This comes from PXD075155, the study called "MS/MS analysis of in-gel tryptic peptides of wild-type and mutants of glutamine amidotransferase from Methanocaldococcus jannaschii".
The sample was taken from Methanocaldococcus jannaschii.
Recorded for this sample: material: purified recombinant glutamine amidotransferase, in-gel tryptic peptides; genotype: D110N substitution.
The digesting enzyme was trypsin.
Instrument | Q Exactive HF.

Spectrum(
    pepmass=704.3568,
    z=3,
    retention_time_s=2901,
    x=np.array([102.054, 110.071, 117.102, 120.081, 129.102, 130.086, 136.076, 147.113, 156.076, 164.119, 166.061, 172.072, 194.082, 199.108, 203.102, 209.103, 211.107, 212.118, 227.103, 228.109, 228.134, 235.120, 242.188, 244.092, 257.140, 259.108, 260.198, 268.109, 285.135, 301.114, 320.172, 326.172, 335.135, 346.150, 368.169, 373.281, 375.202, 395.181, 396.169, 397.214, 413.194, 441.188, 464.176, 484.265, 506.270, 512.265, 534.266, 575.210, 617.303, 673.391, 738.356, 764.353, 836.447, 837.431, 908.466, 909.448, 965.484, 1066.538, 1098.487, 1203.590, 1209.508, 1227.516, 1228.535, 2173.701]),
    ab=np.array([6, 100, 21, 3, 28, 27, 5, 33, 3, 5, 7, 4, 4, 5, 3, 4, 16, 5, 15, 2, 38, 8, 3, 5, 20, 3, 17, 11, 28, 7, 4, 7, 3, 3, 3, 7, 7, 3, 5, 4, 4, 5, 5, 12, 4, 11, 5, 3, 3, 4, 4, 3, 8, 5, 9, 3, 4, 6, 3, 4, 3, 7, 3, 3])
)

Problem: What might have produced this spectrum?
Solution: VQFHPEVAHTEYGNEILK
Confidence: 0.99
Other contenders: none in contention

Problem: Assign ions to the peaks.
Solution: 147.113 (y1); 260.198 (y2); 373.281 (y3); 673.391 (y6); 836.447 (y7); 965.484 (y8); 1066.538 (y9); 1203.590 (y10); 228.134 (b2); 375.202 (b3); 512.265 (b4); 738.356 (b6); 837.431 (b7); 908.466 (b8); 129.102 (y1-H2O); 130.086 (y1-NH3); 242.188 (y2-H2O); 211.107 (b2-NH3); 484.265 (a4); 172.072 (int. GN); 199.108 (int. PE-CO); 209.103 (int. AH); 227.103 (int. PE); 235.120 (int. HP); 244.092 (int. NE); 257.140 (int. FH-CO); 285.135 (int. FH); 301.114 (int. GNE); 326.172 (int. PEV); 335.135 (int. YGN); 413.194 (int. QFH); 464.176 (int. EYGN); 534.266 (int. PEVAH); 102.054 (immonium E); 110.071 (immonium H); 120.081 (immonium F); 136.076 (immonium Y)

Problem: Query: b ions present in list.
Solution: b2, b3, b4, b6, b7 and b8.

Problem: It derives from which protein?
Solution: GMP synthase [glutamine-hydrolyzing] subunit A (guaAA, Q58970), residues 160 to 177.

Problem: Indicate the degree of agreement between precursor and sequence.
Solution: The calculated m/z comes out at 704.3567, for an error of +0.1 ppm.

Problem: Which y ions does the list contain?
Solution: y1, y2, y3, y6, y7, y8, y9 and y10.